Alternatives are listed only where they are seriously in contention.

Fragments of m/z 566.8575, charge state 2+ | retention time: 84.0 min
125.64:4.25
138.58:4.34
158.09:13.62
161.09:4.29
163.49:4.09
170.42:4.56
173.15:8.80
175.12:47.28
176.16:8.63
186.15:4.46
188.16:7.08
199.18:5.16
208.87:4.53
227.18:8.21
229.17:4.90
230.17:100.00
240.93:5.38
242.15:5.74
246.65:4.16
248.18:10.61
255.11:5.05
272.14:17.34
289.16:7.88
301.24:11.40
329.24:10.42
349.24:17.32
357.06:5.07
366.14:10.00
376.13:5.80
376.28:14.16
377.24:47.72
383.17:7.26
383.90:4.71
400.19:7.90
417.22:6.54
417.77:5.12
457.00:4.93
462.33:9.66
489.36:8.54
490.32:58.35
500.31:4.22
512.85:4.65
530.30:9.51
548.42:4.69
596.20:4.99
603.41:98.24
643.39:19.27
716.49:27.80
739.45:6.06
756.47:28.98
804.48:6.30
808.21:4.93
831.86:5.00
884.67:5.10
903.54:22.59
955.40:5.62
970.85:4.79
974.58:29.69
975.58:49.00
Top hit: [+229.1629]-FILIQNR [99%]
PTMs: a TMT 6/10/11-plex tag on the N-terminus | Elemental formula: C50[13C]4H90N13[15N]O12 | Bond coverage: 6 of 6 | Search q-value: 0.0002 | Protein: AP-2 complex subunit sigma (Ap2s1, P62743) | Protein positions: 4-10 | Taxon: Mus musculus | Order not shown by the fragments: none
Labelled peaks:
- y1, 175.12
- y2, 289.16
- y3, 417.22
- y4, 530.30
- y5, 643.39
- y6, 756.47
- b1, 377.24
- b2, 490.32
- b3, 603.41
- b4, 716.49
- y1-NH3, 158.09
- y2-NH3, 272.14
- y3-NH3, 400.19
- y6-NH3, 739.45
- a1, 349.24
- a2, 462.33
- IL-CO internal, 199.18
- IL internal, 227.18
- IQ internal, 242.15
- tag ion, 230.17

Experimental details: Sampled organism(s): Mus musculus. Sample conditions: material: spinal cord, Triton X-100 insoluble fraction; extract: 0.5% Triton X-100 insoluble fraction. The protease here was trypsin. The instrument in this experiment was Orbitrap Fusion Lumos.